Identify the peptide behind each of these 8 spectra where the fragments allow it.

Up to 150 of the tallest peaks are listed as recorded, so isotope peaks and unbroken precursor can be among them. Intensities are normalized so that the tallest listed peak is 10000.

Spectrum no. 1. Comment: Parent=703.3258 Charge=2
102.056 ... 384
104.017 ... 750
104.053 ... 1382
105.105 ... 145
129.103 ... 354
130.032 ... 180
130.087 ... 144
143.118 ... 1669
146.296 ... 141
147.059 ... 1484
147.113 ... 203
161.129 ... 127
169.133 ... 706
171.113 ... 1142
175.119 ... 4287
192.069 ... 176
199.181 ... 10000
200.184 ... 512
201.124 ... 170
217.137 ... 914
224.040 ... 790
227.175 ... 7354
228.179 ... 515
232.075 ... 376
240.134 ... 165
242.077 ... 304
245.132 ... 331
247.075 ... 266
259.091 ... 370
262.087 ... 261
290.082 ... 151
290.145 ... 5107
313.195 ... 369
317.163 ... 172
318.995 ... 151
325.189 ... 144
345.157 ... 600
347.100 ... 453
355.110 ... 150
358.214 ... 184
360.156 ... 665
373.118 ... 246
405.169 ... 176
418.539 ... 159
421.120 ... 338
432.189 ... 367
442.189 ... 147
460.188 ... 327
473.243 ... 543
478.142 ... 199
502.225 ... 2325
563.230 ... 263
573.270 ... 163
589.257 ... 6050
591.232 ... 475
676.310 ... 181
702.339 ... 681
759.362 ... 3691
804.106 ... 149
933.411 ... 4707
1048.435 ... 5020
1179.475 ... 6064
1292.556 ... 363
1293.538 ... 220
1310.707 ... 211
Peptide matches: {"ILMDC[+71.0371]GISPDDR": "probable, 90%"}
Observed mass: 1404.637 Da
Ions assigned:
- 175.119: y1
- 290.145: y2
- 405.169: y3
- 502.225: y4
- 589.257: y5
- 759.362: y7
- 933.411: y8
- 1048.435: y9
- 1179.475: y10
- 1292.556: y11
- 227.175: b2
- 358.214: b3
- 473.243: b4
- 199.181: a2
- 143.118: int. GI-CO
- 171.113: int. GI
- 201.124: int. IS
- 217.137: int. LM-CO
- 232.075: int. C[+71.0371]G
- 245.132: int. LM
- 247.075: int. MD
- 262.087: int. DC[+71.0371]-CO
- 290.082: int. DC[+71.0371]
- 345.157: int. C[+71.0371]GI
- 347.100: int. DC[+71.0371]G
- 360.156: int. LMD
- 421.120: int. MDC[+71.0371]
- 432.189: int. C[+71.0371]GIS
- 460.188: int. DC[+71.0371]GI
- 478.142: int. MDC[+71.0371]G
- 104.053: Imm-M
- 200.184: a2 M+1
- 228.179: b2 M+1

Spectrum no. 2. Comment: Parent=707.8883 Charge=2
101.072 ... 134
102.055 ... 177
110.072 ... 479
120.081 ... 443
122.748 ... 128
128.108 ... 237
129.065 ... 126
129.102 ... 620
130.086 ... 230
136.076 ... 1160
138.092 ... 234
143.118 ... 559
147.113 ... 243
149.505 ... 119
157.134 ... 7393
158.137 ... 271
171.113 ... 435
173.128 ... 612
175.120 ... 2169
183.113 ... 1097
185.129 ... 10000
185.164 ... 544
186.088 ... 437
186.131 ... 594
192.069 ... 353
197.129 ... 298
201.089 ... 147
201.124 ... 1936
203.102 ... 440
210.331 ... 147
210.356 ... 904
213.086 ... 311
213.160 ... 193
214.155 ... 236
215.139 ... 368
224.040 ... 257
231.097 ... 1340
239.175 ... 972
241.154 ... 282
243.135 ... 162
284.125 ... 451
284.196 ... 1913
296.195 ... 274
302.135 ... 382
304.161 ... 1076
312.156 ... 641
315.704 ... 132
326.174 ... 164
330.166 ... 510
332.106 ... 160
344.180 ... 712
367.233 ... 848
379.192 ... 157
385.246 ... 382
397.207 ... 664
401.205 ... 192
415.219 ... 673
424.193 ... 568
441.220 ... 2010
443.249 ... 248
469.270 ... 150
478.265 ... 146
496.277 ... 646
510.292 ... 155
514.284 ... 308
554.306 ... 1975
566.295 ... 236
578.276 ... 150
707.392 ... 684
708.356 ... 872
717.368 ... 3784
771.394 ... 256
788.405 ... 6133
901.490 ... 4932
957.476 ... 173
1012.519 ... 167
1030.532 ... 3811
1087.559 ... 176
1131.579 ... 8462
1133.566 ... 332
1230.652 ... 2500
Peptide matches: {"ALVTELAYLHER": "secure, 99%"}
Protein: Adenylosuccinate synthetase (purA, P29726); Observed mass: 1413.762 Da
Ions assigned:
- 175.120: y1
- 304.161: y2
- 441.220: y3
- 554.306: y4
- 717.368: y5
- 788.405: y6
- 901.490: y7
- 1030.532: y8
- 1131.579: y9
- 566.295: y9++
- 1230.652: y10
- 185.129: b2
- 284.196: b3
- 385.246: b4
- 514.284: b5
- 424.193: y3-NH3
- 1012.519: y8-H2O
- 367.233: b4-H2O
- 496.277: b5-H2O
- 157.134: a2
- 173.128: int. VT-CO
- 183.113: int. VT-H2O
- 185.164: int. LV-CO
- 201.124: int. VT
- 203.102: int. TE-CO
- 213.086: int. TE-H2O
- 213.160: int. LV
- 215.139: int. EL-CO
- 231.097: int. TE
- 243.135: int. EL
- 312.156: int. VTE-H2O
- 326.174: int. TEL-H2O
- 330.166: int. VTE
- 344.180: int. TEL
- 415.219: int. TELA
- 443.249: int. LVTE
- 102.055: Imm-E
- 110.072: Imm-H
- 136.076: Imm-Y
- 158.137: a2 M+1
- 186.131: b2 M+1

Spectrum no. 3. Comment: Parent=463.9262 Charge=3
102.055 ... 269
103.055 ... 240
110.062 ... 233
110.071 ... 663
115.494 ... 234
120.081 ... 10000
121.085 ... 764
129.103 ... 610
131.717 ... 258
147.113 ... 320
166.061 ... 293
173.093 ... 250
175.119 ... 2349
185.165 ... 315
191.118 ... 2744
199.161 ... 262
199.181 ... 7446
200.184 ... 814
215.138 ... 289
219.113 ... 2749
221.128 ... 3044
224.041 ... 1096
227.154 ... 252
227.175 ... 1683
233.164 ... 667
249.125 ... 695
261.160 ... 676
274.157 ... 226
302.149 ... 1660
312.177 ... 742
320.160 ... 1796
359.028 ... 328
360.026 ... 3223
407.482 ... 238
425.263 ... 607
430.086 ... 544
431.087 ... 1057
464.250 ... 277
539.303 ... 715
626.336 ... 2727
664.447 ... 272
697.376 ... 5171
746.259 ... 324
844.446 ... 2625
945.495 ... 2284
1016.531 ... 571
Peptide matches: {"IIFATFASNIHR": "secure, 99%"}
Protein: Ribonuclease J1 (rnjA, Q45493); Observed mass: 1388.757 Da
Ions assigned:
- 175.119: y1
- 312.177: y2
- 425.263: y3
- 539.303: y4
- 626.336: y5
- 697.376: y6
- 844.446: y7
- 945.495: y8
- 1016.531: y9
- 227.175: b2
- 199.181: a2
- 173.093: int. AT
- 191.118: int. FA-CO
- 219.113: int. FA
- 221.128: int. TF-CO
- 233.164: int. IF-CO
- 249.125: int. TF
- 261.160: int. IF
- 302.149: int. FAT-H2O
- 320.160: int. FAT
- 110.071: Imm-H
- 120.081: Imm-F
- 121.085: Imm-F M+1
- 200.184: a2 M+1

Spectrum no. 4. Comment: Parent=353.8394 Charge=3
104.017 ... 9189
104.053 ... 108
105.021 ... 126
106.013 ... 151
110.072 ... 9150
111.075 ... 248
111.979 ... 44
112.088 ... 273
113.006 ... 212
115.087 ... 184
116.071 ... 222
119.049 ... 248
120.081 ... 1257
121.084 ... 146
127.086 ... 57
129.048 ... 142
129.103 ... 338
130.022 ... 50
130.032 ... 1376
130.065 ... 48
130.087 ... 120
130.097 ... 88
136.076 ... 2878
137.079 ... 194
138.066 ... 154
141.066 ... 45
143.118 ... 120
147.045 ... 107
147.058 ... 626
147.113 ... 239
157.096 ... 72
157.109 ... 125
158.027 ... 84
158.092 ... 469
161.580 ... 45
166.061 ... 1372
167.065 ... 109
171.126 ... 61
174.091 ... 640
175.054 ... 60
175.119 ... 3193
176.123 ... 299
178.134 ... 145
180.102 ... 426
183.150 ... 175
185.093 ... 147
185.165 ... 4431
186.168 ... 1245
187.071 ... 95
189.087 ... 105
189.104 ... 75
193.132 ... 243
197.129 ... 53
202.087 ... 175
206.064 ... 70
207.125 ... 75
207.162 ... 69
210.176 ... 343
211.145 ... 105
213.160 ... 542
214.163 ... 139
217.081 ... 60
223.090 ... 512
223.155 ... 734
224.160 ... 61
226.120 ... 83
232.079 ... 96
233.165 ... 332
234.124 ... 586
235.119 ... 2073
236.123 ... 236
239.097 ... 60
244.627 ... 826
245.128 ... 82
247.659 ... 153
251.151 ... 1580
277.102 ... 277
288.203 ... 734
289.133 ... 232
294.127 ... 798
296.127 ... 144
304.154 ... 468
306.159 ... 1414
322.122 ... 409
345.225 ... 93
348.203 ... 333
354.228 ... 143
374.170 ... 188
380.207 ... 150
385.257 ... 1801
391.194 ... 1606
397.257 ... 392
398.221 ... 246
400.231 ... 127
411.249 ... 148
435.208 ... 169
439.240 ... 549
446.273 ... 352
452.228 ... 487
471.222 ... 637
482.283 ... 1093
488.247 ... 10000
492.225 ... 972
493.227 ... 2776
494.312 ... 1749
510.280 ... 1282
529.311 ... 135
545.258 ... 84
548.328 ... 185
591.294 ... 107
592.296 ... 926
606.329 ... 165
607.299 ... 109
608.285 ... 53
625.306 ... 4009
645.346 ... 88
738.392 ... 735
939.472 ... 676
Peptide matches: {"C[+71.0371]FIHPSER": "probable, 90%"}
Protein: Uncharacterized protein YitL (yitL, O06747); Observed mass: 1058.496 Da
Ions assigned:
- 175.119: y1
- 391.194: y3
- 488.247: y4
- 244.627: y4++
- 625.306: y5
- 738.392: y6
- 322.122: b2
- 435.208: b3
- 157.109: y1-H2O
- 158.092: y1-NH3
- 374.170: y3-NH3
- 471.222: y4-NH3
- 607.299: y5-H2O
- 608.285: y5-NH3
- 304.154: y5-H2O++
- 147.058: a1
- 294.127: a2
- 157.096: int. PS-CO
- 185.093: int. PS
- 189.087: int. SE-CO
- 207.125: int. HP-CO
- 217.081: int. SE
- 223.155: int. IH-CO
- 235.119: int. HP
- 251.151: int. IH
- 348.203: int. IHP
- 398.221: int. FIH
- 110.072: Imm-H
- 112.088: Imm-R-NH3
- 120.081: Imm-F
- 111.075: Imm-H M+1
- 121.084: Imm-F M+1
- 176.123: y1 M+1
- 224.160: int. IH-CO M+1
- 236.123: int. HP M+1
- 245.128: y4++ M+1

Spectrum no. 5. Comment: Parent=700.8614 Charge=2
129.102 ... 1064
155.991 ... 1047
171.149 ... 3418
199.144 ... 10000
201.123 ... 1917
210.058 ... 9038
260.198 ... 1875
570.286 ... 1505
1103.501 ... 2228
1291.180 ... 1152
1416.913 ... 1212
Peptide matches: {"VVVPEEEETEIK": "probable, 90%"}
Protein: Transcription termination/antitermination protein NusG (nusG, A0AC62A1A4); Observed mass: 1399.708 Da
Ions assigned:
- 260.198: y2
- 1103.501: y9
- 199.144: b2
- 129.102: y1-H2O
- 171.149: a2

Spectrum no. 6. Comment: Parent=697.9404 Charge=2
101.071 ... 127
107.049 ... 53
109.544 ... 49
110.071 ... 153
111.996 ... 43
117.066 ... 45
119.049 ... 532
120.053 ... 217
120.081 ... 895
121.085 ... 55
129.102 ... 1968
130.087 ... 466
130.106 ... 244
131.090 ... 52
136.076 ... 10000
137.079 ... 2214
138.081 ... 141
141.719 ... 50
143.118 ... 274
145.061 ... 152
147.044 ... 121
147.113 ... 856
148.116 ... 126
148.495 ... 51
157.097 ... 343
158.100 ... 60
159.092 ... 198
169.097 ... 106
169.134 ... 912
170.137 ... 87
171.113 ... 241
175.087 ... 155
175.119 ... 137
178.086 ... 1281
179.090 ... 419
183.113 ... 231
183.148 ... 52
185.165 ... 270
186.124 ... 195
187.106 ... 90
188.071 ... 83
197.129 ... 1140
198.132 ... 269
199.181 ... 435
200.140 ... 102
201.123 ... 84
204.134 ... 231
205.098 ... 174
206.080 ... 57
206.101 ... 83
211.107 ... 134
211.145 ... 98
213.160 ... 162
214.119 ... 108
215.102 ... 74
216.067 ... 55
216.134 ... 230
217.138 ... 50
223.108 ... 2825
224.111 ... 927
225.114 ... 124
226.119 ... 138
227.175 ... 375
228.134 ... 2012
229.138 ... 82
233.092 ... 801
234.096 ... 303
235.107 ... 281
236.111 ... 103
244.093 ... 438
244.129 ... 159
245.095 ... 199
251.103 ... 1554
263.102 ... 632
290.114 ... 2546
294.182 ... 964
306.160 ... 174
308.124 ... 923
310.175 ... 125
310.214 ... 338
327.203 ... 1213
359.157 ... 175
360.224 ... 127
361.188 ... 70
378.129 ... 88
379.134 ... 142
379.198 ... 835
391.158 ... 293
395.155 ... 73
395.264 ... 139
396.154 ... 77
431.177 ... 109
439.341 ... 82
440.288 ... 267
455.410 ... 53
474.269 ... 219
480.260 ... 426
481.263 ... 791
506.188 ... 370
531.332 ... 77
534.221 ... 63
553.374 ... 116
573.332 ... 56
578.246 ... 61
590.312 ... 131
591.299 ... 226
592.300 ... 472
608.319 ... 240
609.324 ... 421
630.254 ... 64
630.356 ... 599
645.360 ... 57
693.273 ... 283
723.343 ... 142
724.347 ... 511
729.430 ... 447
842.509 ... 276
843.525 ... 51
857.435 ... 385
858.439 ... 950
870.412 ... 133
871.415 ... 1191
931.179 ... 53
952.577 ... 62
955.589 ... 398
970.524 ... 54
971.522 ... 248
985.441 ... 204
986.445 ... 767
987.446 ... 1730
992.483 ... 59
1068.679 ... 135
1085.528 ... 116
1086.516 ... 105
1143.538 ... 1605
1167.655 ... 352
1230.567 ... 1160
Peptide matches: {"LNVILLVGVNGVGK": "probable, 90%"}
Protein: Signal recognition particle receptor FtsY (ftsY, P51835); Observed mass: 1393.866 Da
Ions assigned:
- 147.113: y1
- 204.134: y2
- 360.224: y4
- 474.269: y5
- 573.332: y6
- 630.356: y7
- 729.430: y8
- 842.509: y9
- 955.589: y10
- 1068.679: y11
- 228.134: b2
- 327.203: b3
- 440.288: b4
- 553.374: b5
- 129.102: y1-H2O
- 130.087: y1-NH3
- 186.124: y2-H2O
- 187.106: y2-NH3
- 211.107: b2-NH3
- 310.175: b3-NH3
- 200.140: a2
- 130.106: y1-H2O M+1
- 131.090: y1-NH3 M+1
- 148.116: y1 M+1
- 229.138: b2 M+1

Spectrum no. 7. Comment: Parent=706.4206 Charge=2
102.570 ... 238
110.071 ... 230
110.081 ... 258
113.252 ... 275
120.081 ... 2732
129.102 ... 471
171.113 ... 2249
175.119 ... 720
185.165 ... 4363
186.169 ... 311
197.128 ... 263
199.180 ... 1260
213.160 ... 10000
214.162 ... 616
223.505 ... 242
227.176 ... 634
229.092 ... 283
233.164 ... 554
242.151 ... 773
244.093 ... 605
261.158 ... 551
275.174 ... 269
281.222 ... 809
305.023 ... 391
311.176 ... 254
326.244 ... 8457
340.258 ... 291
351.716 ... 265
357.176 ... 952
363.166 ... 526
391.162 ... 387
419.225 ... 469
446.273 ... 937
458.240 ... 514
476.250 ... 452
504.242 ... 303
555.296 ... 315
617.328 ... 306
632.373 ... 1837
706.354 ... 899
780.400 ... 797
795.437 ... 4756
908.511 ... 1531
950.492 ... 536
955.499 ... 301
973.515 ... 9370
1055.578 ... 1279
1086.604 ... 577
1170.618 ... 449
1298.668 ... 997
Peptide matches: {"VILIPGIGMVNTGK": "probable, 90%"}
Protein: Uncharacterized oxidoreductase YuxG (yuxG, P40747); Observed mass: 1410.827 Da
Ions assigned:
- 419.225: y4
- 973.515: y10
- 1086.604: y11
- 213.160: b2
- 326.244: b3
- 129.102: y1-H2O
- 955.499: y10-H2O
- 185.165: a2
- 171.113: int. GI
- 199.180: int. IL-CO
- 227.176: int. IL
- 340.258: int. ILI
- 555.296: int. PGIGMV
- 186.169: a2 M+1
- 214.162: b2 M+1

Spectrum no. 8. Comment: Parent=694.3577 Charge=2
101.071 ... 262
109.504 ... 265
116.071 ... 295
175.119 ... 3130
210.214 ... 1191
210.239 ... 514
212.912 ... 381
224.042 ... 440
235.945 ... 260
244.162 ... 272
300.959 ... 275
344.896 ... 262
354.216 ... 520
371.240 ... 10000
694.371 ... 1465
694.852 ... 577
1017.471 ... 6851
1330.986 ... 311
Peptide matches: {"EAQGVNRFDPVR": "uncertain, 60%"}
Observed mass: 1386.701 Da
Ions assigned:
- 175.119: y1
- 371.240: y3
- 1017.471: b9
- 354.216: y3-NH3
- 101.071: Imm-Q

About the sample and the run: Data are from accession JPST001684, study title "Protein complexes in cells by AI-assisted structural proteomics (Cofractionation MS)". Species sampled: Bacillus subtilis subsp. subtilis str. 168. The protease used was trypsin. Measurements were performed with Q Exactive as the instrument.